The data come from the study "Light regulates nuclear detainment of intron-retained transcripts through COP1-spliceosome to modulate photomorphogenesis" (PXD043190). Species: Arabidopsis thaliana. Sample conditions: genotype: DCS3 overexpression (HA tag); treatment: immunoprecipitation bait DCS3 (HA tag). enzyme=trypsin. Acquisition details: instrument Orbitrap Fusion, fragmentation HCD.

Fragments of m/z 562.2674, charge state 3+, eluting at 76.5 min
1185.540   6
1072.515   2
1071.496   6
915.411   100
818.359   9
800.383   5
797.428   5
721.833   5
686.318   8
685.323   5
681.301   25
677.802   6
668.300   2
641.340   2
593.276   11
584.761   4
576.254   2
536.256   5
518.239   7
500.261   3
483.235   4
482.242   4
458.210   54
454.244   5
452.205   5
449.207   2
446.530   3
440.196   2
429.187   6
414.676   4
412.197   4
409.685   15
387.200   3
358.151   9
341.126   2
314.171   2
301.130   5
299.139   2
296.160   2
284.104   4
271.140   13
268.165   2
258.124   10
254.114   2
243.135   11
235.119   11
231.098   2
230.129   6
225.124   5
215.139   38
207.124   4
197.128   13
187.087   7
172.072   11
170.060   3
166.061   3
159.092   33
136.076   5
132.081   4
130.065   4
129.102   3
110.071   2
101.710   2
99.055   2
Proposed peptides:
* ELAWNGVPHYMRPD	near certain
PTMs: none; Formula: C76H109N21O21S; Calculated monoisotopic mass: 1683.7828 Da; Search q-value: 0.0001; Peptide ends: one end was not made by the enzyme; Stretches of unproven order: E1-L2, G6-V7, P13-D14
Ion assignments:
m/z 110.071: Imm-H
m/z 136.076: Imm-Y
m/z 159.092: Imm-W
m/z 172.072: internal-NG
m/z 197.128: internal-VP
m/z 207.124: internal-PH-CO
m/z 215.139: a2
m/z 225.124: b2-H2O
m/z 230.129: internal-AW-CO
m/z 231.098: y2
m/z 235.119: internal-PH
m/z 243.135: b2
m/z 258.124: internal-AW
m/z 271.140: internal-NGV
m/z 296.160: b3-H2O
m/z 301.130: internal-WN
m/z 314.171: b3
m/z 358.151: internal-WNG
m/z 387.200: y3
m/z 409.685: y6++
m/z 429.187: internal-AWNG
m/z 449.207: y7-H2O++
m/z 458.210: y7++
m/z 482.242: b4-H2O
m/z 518.239: y4
m/z 536.256: y9++
m/z 584.761: y10-NH3++
m/z 593.276: y10++
m/z 677.802: y11-NH3++
m/z 681.301: y5
m/z 685.323: internal-PHYMR
m/z 686.318: y11++
m/z 721.833: y12++
m/z 818.359: y6
m/z 915.411: y7
m/z 1071.496: y9
m/z 1185.540: y10